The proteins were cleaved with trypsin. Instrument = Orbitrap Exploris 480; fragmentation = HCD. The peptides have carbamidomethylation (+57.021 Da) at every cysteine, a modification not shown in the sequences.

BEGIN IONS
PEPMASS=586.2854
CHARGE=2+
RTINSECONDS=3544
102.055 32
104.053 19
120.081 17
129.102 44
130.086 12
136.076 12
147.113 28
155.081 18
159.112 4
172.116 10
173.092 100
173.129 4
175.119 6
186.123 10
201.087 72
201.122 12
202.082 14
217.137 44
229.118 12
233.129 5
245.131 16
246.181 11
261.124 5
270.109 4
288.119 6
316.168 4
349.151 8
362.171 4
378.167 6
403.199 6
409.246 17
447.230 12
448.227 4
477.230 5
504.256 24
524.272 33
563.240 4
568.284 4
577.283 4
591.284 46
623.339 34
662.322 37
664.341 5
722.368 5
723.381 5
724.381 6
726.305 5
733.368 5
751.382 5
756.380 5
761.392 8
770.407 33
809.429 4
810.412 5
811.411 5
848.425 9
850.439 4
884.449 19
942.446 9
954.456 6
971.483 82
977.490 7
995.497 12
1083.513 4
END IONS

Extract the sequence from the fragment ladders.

The neutral mass of the precursor (m/z 586.2854, 2+) is 1170.556 Da.

The y ladder begins at 19.018 (water plus a proton) and is read from the C-terminus:
y1 147.113: +128.095 = K
y2 246.181: +99.068 = V
y3 409.246: +163.065 = Y
y4 524.272: +115.026 = D
y5 623.339: +99.067 = V
y6 770.407: +147.068 = F
y7 884.449: +114.042 = N
y8 971.483: +87.034 = S
The gap from the last y ion to the whole peptide (MH+) is 200.08, which corresponds to possibly A + E (order not shown)

Starting from a proton (1.007), the b series reads from the N-terminus:
b2 201.087: +200.080 = possibly A + E (order not shown)
b3 288.119: +87.032 = S

The steps fix <200.080>SNFVDYVK, where a mass stands for residues that they leave open.

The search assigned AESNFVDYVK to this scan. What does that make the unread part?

- AE: calculated 200.080, observed 200.080
Whole peptide: calculated 1170.556 Da, measured 1170.556.

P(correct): 0.99
Peak labels:
y1 147.113
y2 246.181
y3 409.246
y4 524.272
y5 623.339
y6 770.407
y7 884.449
y8 971.483
b2 201.087
b3 288.119
y1-H2O 129.102
y1-NH3 130.086
y8-NH3 954.456
b3-H2O 270.109
a2 173.092
precursor-H2O++ 577.283
int(SN) 202.082
int(SNF) 349.151
int(FVD) 362.171
int(VDY) 378.167
imm E 102.055
imm F 120.081
imm Y 136.076
Apparently also in the isolation window: MLAGKPYFSVASGGGTGR (3+, m/z 585.97): y1 175.119, b2 245.131, b3 316.168, y5 447.230, y6 504.256, y7 591.284, y8 662.322, y9 761.392, y10 848.425, b9 995.497